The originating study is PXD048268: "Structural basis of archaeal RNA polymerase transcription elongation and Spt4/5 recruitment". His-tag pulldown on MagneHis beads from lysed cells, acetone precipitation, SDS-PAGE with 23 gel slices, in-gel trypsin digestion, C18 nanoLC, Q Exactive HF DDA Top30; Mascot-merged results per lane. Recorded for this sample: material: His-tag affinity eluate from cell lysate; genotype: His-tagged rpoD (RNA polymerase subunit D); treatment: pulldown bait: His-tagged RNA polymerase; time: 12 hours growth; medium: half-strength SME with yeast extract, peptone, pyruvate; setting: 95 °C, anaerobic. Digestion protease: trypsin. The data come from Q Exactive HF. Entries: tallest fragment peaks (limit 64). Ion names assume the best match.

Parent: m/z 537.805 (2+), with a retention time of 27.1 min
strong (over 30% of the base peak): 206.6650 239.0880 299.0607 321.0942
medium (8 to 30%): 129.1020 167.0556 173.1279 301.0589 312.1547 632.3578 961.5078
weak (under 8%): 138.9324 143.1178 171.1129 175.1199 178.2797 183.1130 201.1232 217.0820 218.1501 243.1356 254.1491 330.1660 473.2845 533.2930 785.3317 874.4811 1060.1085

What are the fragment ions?
m/z 218.1501: y2
m/z 533.2930: y5
m/z 632.3578: y6
m/z 874.4811: y8
m/z 961.5078: y9
m/z 201.1232: b2
m/z 330.1660: b3
m/z 129.1020: y1-H2O
m/z 183.1130: b2-H2O
m/z 312.1547: b3-H2O
m/z 173.1279: a2

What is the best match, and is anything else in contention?
1. ISEIVSEVAK (99%)

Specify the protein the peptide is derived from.
Iaa-amino acid hydrolase homolog 1 (PF0597, Q8U375), residues 326 to 335 (not unique: other genes encoding it, 1).

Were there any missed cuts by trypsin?
It has none.

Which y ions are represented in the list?
y2, y5, y6, y8 and y9.

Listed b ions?
b2 and b3.